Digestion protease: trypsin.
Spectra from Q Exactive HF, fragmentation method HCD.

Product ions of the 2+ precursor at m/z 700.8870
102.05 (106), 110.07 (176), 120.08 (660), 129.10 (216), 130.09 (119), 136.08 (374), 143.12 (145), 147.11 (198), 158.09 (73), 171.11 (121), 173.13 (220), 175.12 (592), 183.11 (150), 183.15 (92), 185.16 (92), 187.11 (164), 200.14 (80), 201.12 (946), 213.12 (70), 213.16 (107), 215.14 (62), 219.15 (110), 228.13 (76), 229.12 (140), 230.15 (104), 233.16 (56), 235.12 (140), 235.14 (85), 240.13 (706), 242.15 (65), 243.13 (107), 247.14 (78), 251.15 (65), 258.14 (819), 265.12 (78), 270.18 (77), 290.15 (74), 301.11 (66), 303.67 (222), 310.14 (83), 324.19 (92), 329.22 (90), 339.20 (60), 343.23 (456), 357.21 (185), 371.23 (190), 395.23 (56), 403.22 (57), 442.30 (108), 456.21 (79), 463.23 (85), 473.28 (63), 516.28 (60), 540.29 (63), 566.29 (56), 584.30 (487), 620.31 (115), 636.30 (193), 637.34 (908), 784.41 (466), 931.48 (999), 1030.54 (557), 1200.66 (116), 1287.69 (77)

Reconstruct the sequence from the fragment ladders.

The uncharged mass of the precursor at m/z 700.8870 (2+) is 1399.759 Da.

y series, C-terminal residue first, counted from water plus a proton (19.018):
y1 175.12: +156.10 = R
y2 290.15: +115.03 = D
y4 540.29: +250.14 = a gap, perhaps H + L/I
y5 637.34: +97.05 = P
y6 784.41: +147.07 = F
y7 931.48: +147.07 = F
y8 1030.54: +99.06 = V
y? 1287.69: +257.15 = a gap, perhaps E + K, or R + T
Mass difference, last y ion to MH+: 113.08 = L/I

b series, read from the N-terminus, starting from a proton (1.007):
b2 201.12: +200.11 = a gap, perhaps L/I + S, or T + V
b3 258.14: +57.02 = G
b4 371.23: +113.09 = L/I

b 201.12 plus y 1287.69 differs from the neutral mass plus two protons by 87.04 = S

These steps get as far as LSGLVFFP{250.14}DR, leaving the gaps open. Read L as L or I.

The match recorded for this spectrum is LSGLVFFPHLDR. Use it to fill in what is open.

Gap 250.14 -> HL (250.143)
Its calculated mass is 1399.761 Da, and the precursor gives 1399.759.

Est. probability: 99%
Peak identities:
175.12  y1
290.15  y2
540.29  y4
637.34  y5
784.41  y6
931.48  y7
1030.54  y8
1287.69  y11
201.12  b2
258.14  b3
371.23  b4
158.09  y1-17
620.31  y5-17
183.11  b2-18
240.13  b3-18
173.13  a2
230.15  a3
343.23  a4
143.12  GL-28 internal
171.11  GL internal
185.16  LV-28 internal
213.16  LV internal
219.15  VF-28 internal
229.12  LD internal
235.12  PH internal
247.14  VF internal
251.15  HL internal
270.18  GLV internal
357.21  SGLV internal
463.23  PHLD internal
110.07  imm H
120.08  imm F